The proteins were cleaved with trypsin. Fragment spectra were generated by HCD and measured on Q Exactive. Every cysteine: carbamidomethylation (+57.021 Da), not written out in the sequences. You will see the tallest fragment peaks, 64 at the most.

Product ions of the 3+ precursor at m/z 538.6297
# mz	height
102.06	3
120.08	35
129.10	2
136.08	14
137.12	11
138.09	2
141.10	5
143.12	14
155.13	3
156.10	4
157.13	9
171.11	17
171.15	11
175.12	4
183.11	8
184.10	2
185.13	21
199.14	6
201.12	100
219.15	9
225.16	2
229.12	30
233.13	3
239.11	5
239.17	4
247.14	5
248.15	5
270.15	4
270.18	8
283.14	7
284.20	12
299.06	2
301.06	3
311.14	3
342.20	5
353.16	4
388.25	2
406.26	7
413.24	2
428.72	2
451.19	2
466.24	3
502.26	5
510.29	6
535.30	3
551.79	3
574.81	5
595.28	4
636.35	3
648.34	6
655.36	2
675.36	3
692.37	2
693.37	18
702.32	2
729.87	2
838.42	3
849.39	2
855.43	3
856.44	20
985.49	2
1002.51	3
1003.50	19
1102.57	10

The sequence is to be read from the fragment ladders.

With a charge of 3+, the precursor at m/z 538.6297 amounts to 1612.867 Da as a neutral molecule.

y series, C-terminal residue first, counted from water plus a proton (19.018):
y1 155.13: +136.11 = K(+8.01)
y2 270.15: +115.02 = D
y3 406.26: +136.11 = K(+8.01)
y4 535.30: +129.04 = E
y5 636.35: +101.05 = T
y6 693.37: +57.02 = G
y7 856.44: +163.07 = Y
y8 1003.50: +147.06 = F
y9 1102.57: +99.07 = V
Last y -> MH+ (whole peptide): 511.30 = an open gap

b series, N-terminal residue first, counted from a proton (1.007):
b2 229.12: +228.11 = possibly D + L/I, or E + V, or M + P
b3 342.20: +113.08 = L/I
b4 413.24: +71.04 = A

Between the cleavages of b 413.24 and y 1102.57, by the precursor mass: 99.07 = V

Reading, N- to C-terminus: <228.11>LAVVFYGTEK(+8)DK(+8) (unresolved stretches are given as masses). Leu and Ile weigh the same, so both are written L.

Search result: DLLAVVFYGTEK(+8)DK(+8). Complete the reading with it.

The gap of 228.11 is DL, calculated 228.111.
Its calculated mass is 1612.868 Da, and the precursor gives 1612.867.

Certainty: secure
Peak labels: 102.06 (imm(E)); 120.08 (imm(F)); 136.08 (imm(Y)); 137.12 (y1-H2O); 143.12 (internal-AV-CO); 155.13 (y1); 157.13 (internal-LA-CO); 171.11 (internal-AV); 171.15 (internal-VV-CO); 185.13 (internal-LA); 199.14 (internal-VV); 201.12 (a2); 219.15 (internal-VF-CO); 229.12 (b2); 247.14 (internal-VF); 270.15 (y2); 270.18 (internal-AVV); 283.14 (internal-FY-CO); 284.20 (internal-LAV); 311.14 (internal-FY); 342.20 (b3); 388.25 (y3-H2O); 406.26 (y3); 413.24 (b4); 428.72 (y7^2); 502.26 (y8^2); 535.30 (y4); 551.79 (y9^2); 636.35 (y5); 675.36 (y6-H2O); 693.37 (y6); 838.42 (y7-H2O); 856.44 (y7); 985.49 (y8-H2O); 1003.50 (y8); 1102.57 (y9)